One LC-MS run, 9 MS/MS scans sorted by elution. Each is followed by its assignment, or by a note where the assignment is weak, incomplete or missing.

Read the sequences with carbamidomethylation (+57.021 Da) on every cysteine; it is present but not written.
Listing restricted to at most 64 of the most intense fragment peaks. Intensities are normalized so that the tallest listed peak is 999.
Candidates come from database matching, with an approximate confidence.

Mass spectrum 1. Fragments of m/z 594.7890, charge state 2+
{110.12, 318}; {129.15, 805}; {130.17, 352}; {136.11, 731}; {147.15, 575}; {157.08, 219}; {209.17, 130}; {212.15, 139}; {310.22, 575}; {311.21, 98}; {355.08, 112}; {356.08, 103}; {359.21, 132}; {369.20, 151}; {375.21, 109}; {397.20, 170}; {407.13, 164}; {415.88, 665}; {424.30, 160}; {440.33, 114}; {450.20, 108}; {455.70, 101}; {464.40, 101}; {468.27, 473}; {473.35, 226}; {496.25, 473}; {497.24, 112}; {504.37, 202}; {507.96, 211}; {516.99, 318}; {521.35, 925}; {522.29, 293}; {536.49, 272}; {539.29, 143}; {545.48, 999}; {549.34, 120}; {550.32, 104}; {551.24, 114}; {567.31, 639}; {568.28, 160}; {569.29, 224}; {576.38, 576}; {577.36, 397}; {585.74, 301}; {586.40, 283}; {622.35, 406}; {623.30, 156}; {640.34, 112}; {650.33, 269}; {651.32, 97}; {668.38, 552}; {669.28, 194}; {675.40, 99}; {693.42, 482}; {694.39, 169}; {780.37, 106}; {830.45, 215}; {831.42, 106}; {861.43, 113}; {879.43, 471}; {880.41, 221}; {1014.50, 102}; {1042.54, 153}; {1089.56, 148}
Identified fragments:
* 147.15 = y1
* 310.22 = y2
* 424.30 = y3
* 521.35 = y4
* 622.35 = y5
* 693.42 = y6
* 830.45 = y7
* 415.88 = y7²⁺
* 473.35 = y8²⁺
* 516.99 = y9²⁺
* 1089.56 = y10
* 545.48 = y10²⁺
* 157.08 = b2
* 359.21 = b4
* 496.25 = b5
* 567.31 = b6
* 668.38 = b7
* 879.43 = b9
* 1042.54 = b10
* 675.40 = y6-H2O
* 549.34 = b6-H2O
* 650.33 = b7-H2O
* 861.43 = b9-H2O
* 129.15 = a2
* 539.29 = a6
* 640.34 = a7
* 1014.50 = y9-H2O or a10
* 585.74 = prec-H2O²⁺
* 110.12 = immonium H
* 136.11 = immonium Y
* 497.24 = b5 iso1
* 522.29 = y4 iso1
* 568.28 = b6 iso1
* 623.30 = y5 iso1
* 651.32 = b7-H2O iso1
* 669.28 = b7 iso1
* 694.39 = y6 iso1
* 831.42 = y7 iso1
* 880.41 = b9 iso1
Rank 1: VGSDHATPNYK
Reliability: near certain, 99%
Other possibilities: n/a

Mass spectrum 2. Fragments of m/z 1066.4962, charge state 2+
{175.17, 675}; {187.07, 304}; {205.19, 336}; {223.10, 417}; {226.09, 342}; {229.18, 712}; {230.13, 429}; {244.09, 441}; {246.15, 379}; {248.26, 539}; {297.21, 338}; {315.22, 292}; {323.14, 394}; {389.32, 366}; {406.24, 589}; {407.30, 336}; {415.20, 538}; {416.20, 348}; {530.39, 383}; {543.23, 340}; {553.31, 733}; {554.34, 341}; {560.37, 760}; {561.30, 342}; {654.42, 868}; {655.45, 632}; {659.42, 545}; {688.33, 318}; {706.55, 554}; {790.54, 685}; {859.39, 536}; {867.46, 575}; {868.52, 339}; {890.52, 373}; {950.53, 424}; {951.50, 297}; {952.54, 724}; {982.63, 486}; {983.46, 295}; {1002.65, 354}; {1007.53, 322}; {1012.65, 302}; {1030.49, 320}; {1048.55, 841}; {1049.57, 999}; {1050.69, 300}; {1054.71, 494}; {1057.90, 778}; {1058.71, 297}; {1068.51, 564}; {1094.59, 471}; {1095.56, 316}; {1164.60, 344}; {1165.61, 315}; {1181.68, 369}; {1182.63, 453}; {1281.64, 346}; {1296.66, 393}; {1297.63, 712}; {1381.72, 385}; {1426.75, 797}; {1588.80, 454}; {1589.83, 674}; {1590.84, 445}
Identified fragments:
* 248.26 = y2
* 406.24 = y4
* 553.31 = y5
* 654.42 = y6
* 1054.71 = y10
* 1182.63 = y11
* 1297.63 = y12
* 1426.75 = y13
* 1589.83 = y14
* 859.39 = y15²⁺
* 952.54 = y17²⁺
* 229.18 = b2
* 415.20 = b4
* 543.23 = b5
* 706.55 = b6
* 950.53 = b8
* 688.33 = b6-H2O
* 1057.90 = prec-H2O²⁺
* 554.34 = y5 iso1
* 951.50 = b8 iso1
* 1590.84 = y14 iso1
Rank 1: LDADKYEDQADN(deam)VTFGTTK
Reliability: likely, 75%
Other possibilities: n/a

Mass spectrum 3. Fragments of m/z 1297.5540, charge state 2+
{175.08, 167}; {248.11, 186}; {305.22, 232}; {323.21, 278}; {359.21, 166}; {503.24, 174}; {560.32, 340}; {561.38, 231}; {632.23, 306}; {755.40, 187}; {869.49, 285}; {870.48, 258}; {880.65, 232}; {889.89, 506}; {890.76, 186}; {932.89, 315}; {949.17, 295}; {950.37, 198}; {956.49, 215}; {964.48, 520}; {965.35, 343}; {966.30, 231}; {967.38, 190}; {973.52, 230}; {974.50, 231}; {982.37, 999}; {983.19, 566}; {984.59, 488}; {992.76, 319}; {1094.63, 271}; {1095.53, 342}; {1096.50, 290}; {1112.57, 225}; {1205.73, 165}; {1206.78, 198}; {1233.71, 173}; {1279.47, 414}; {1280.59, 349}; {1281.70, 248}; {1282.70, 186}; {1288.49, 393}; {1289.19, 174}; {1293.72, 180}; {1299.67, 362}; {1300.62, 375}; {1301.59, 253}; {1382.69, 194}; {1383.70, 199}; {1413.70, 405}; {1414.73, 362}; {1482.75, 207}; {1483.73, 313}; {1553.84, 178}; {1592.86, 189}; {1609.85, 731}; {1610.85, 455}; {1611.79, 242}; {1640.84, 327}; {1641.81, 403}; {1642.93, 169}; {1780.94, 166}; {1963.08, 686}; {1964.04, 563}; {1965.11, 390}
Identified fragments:
* 248.11 = y2
* 755.40 = y6
* 869.49 = y7
* 984.59 = y8
* 1112.57 = y9
* 1413.70 = y11
* 1609.85 = y13
* 1780.94 = y15
* 359.21 = y3-NH3
* 1592.86 = y13-NH3
* 503.24 = b5-H2O
* 632.23 = b6-H2O
* 956.49 = a9
* 1094.63 = y9-H2O or y18²⁺
* 1288.49 = prec-H2O²⁺
* 1414.73 = y11 iso1
* 1610.85 = y13 iso1
Rank 1: GTCSDEYGNPVDWQDNHELQTK picked at isotope +1
Reliability: very likely, 90%
Other possibilities: n/a

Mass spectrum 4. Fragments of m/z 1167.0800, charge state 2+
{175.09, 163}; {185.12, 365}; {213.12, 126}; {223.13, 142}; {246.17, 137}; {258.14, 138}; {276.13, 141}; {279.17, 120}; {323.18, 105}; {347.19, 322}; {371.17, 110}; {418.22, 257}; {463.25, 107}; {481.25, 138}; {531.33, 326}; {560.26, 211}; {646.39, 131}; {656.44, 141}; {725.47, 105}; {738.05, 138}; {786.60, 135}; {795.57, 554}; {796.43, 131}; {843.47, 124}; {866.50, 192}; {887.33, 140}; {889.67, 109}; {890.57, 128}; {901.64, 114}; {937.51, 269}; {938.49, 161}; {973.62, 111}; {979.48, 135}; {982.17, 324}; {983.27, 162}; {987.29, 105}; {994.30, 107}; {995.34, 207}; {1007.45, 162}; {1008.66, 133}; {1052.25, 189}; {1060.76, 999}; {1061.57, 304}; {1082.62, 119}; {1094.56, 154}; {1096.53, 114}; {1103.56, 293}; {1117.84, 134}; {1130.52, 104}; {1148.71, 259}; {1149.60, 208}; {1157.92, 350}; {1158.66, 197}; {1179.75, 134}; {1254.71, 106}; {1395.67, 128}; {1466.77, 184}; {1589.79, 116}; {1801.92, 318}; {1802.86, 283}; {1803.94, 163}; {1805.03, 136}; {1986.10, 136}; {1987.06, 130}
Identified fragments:
* 276.13 = y2
* 347.19 = y3
* 418.22 = y4
* 531.33 = y5
* 646.39 = y6
* 866.50 = y8
* 995.34 = y9
* 1082.62 = y10
* 1395.67 = y14
* 1060.76 = y20²⁺
* 213.12 = b2
* 937.51 = b8
* 1179.75 = b11
* 1466.77 = b14
* 1801.92 = b17
* 901.64 = b17²⁺
* 1986.10 = b19
* 258.14 = y2-H2O
* 185.12 = a2
* 1157.92 = prec-H2O²⁺
* 938.49 = b8 iso1
* 1802.86 = b17 iso1
* 1987.06 = b19 iso1
Rank 1: VIPNLREDAGNASEGYDLAAEK picked at isotope +1
Reliability: near certain, 99%
Other possibilities: n/a

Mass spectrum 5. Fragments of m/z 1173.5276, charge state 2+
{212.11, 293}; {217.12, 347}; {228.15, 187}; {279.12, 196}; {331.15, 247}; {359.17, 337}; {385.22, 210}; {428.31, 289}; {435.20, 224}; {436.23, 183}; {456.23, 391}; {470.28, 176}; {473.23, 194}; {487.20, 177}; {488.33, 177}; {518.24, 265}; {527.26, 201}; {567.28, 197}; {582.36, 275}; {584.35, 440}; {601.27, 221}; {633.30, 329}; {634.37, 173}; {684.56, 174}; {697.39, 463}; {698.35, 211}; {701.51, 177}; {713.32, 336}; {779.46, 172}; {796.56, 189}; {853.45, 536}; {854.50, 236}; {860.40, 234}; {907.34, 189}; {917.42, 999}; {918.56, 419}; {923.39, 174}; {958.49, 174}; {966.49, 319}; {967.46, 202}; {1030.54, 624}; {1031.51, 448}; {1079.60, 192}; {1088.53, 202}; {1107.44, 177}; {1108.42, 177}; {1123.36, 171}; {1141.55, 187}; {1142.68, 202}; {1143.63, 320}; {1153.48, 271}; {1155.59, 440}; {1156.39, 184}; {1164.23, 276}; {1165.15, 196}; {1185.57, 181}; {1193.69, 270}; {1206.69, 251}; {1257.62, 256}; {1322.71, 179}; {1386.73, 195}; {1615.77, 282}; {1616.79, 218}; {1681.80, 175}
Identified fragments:
* 435.20 = y4
* 582.36 = y5
* 697.39 = y6
* 860.40 = y7
* 917.42 = y8
* 1030.54 = y9
* 1143.63 = y10
* 1257.62 = y11
* 1386.73 = y12
* 1615.77 = y14
* 212.11 = b3
* 359.17 = b4
* 473.23 = b5
* 601.27 = b6
* 1088.53 = b10
* 217.12 = y2-NH3
* 456.23 = b5-NH3
* 584.35 = b6-NH3
* 713.32 = b7-NH3
* 1185.57 = b11-NH3
* 331.15 = a4
* 1164.23 = prec-H2O²⁺
* 698.35 = y6 iso1
* 918.56 = y8 iso1
* 1031.51 = y9 iso1
* 1616.79 = y14 iso1
Rank 1: GGPFNQETQENILGYDM(ox)NSSK picked at isotope +1
Reliability: near certain, 99%
Other possibilities: n/a

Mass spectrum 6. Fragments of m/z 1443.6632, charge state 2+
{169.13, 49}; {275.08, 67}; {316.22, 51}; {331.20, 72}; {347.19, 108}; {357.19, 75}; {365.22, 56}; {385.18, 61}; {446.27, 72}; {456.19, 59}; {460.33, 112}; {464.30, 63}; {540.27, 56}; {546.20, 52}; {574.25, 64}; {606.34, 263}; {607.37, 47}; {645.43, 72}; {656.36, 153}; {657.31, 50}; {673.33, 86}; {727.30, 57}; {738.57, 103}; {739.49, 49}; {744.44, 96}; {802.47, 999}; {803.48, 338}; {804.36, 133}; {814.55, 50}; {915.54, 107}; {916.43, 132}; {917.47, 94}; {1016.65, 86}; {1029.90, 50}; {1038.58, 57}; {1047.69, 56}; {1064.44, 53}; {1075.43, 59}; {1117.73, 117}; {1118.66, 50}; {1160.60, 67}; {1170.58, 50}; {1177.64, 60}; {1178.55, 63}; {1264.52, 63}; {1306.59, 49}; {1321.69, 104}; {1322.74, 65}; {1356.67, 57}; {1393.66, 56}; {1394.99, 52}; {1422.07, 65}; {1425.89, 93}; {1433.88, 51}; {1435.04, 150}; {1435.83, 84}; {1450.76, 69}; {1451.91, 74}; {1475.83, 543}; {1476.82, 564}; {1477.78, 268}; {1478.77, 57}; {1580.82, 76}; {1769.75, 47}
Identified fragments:
* 347.19 = y3
* 446.27 = y4
* 606.34 = y5
* 802.47 = y7
* 915.54 = y8
* 1016.65 = y9
* 1117.73 = y10
* 1321.69 = y12
* 1450.76 = y13
* 460.33 = b4
* 574.25 = b5
* 673.33 = b6
* 744.44 = b7
* 916.43 = b9
* 1177.64 = b11
* 1306.59 = b12
* 169.13 = b2-NH3
* 656.36 = b6-NH3
* 727.30 = b7-NH3
* 1160.60 = b11-NH3
* 546.20 = a5
* 645.43 = a6
* 1435.04 = prec-NH3²⁺
* 607.37 = y5 iso1
* 657.31 = b6-NH3 iso1
* 803.48 = y7 iso1
* 917.47 = b9 iso1
* 1118.66 = y10 iso1
* 1322.74 = y12 iso1
* 1451.91 = y13 iso1
Rank 1: GKNCNVAGDNFEEEGFTTLPVCVAEK picked at isotope +1
Reliability: near certain, 99%
Other possibilities: n/a

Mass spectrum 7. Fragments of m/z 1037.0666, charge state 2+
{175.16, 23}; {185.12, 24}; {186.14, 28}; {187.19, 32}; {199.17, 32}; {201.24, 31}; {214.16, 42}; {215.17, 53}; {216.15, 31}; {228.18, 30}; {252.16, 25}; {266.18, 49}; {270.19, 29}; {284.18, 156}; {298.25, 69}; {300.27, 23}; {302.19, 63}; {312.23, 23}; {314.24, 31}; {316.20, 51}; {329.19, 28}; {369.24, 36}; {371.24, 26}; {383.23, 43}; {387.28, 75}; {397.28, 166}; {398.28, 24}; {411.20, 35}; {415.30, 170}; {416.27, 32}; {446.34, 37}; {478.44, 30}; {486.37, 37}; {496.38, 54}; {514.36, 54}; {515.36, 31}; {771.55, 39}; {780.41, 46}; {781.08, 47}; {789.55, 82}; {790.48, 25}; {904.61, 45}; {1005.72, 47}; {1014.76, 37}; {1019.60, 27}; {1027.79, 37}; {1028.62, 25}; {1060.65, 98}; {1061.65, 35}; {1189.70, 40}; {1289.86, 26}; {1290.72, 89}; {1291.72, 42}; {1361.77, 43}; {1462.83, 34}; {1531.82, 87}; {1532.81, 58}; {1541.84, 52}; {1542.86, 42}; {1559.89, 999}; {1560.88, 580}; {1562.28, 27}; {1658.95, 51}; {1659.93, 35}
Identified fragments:
* 175.16 = y1
* 446.34 = y4
* 789.55 = y7
* 904.61 = y8
* 1060.65 = y10
* 1189.70 = y11
* 1290.72 = y12
* 1361.77 = y13
* 1462.83 = y14
* 1559.89 = y15
* 1658.95 = y16
* 201.24 = b2
* 302.19 = b3
* 415.30 = b4
* 514.36 = b5
* 270.19 = y2-H2O
* 1541.84 = y15-H2O
* 284.18 = b3-H2O
* 397.28 = b4-H2O
* 496.38 = b5-H2O
* 387.28 = a4
* 486.37 = a5
* 416.27 = b4 iso1
* 790.48 = y7 iso1
* 1061.65 = y10 iso1
* 1291.72 = y12 iso1
* 1560.88 = y15 iso1
* 1659.93 = y16 iso1
Rank 1: VTTLVPTATEGVDTLEASLR
Reliability: very likely, 90%
Other possibilities: n/a

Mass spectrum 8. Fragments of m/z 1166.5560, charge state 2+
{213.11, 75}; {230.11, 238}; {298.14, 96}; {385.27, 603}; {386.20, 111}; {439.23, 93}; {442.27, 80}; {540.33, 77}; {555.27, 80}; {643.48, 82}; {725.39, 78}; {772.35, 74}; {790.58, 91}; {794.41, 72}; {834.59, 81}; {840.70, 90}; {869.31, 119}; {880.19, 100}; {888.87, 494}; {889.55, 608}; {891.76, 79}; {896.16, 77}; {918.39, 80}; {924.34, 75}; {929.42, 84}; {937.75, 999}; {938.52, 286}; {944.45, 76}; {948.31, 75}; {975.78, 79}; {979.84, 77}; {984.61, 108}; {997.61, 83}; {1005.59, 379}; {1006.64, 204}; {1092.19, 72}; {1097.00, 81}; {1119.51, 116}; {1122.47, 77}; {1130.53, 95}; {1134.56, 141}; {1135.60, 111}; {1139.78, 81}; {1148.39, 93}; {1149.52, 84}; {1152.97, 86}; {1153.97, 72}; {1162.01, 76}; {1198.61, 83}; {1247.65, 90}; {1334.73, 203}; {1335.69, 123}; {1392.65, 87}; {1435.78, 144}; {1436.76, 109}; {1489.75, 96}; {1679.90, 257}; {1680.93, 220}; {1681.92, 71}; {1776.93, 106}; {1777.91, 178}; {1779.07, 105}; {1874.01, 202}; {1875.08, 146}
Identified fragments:
* 385.27 = y3
* 794.41 = y6
* 1005.59 = y8
* 1134.56 = y9
* 1247.65 = y10
* 1334.73 = y11
* 1435.78 = y12
* 1679.90 = y14
* 840.70 = y14²⁺
* 1776.93 = y15
* 888.87 = y15²⁺
* 1874.01 = y16
* 937.75 = y16²⁺
* 230.11 = b2
* 555.27 = b5
* 997.61 = b9
* 880.19 = y15-H2O²⁺
* 213.11 = b2-NH3
* 386.20 = y3 iso1
* 1006.64 = y8 iso1
* 1135.60 = y9 iso1
* 1335.69 = y11 iso1
* 1436.76 = y12 iso1
* 1680.93 = y14 iso1
* 1875.08 = y16 iso1
Rank 1: DNIDPPPFTSIEPNMYDPLR picked at isotope +1
Reliability: near certain, 99%
Other possibilities: n/a

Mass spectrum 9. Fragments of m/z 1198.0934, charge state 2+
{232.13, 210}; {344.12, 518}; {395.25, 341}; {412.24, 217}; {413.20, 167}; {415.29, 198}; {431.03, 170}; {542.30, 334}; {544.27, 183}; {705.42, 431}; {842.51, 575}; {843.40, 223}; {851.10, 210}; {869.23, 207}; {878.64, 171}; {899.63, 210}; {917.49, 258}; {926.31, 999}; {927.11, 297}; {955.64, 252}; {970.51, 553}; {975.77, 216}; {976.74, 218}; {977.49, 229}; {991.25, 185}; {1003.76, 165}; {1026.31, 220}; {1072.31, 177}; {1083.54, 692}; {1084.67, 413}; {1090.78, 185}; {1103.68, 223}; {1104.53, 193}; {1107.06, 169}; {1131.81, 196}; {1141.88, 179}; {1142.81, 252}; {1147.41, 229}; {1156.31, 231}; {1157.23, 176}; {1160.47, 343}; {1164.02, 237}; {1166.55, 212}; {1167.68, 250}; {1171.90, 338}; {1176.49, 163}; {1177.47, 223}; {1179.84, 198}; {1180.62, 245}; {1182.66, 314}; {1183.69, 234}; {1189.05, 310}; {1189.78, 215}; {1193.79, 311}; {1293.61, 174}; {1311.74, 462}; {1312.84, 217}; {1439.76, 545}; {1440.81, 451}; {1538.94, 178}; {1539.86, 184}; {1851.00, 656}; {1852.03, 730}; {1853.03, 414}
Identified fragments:
* 232.13 = y2
* 395.25 = y3
* 542.30 = y4
* 705.42 = y5
* 842.51 = y6
* 970.51 = y7
* 1182.66 = y9
* 1311.74 = y10
* 1439.76 = y11
* 1538.94 = y12
* 1851.00 = y15
* 926.31 = y15²⁺
* 976.74 = y16²⁺
* 1026.31 = y17²⁺
* 344.12 = b3
* 544.27 = b5
* 955.64 = b9
* 415.29 = a4
* 1083.54 = b10 or y8
* 1293.61 = b12-H2O or y10-H2O
* 1189.05 = prec-H2O²⁺
* 843.40 = y6 iso1
* 1183.69 = y9 iso1
* 1312.84 = y10 iso1
* 1440.81 = y11 iso1
* 1539.86 = y12 iso1
* 1852.03 = y15 iso1
Rank 1: IDDVTPTNVQEVLQHYFYGR picked at isotope +1
Reliability: very likely, 95%
Other possibilities: n/a

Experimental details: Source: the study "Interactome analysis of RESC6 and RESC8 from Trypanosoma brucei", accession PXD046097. This one is from Trypanosoma brucei. Sample conditions: strain: procyclic form 29-13; material: mitochondrial extract; extract: streptavidin pulldown of biotinylated proteins; genotype: RESC6-TurboID, RESC14 RNAi. enzyme=trypsin. The instrument was Orbitrap Fusion Lumos, and the fragmentation method was HCD. Fragment m/z values are accurate only to about 0.5.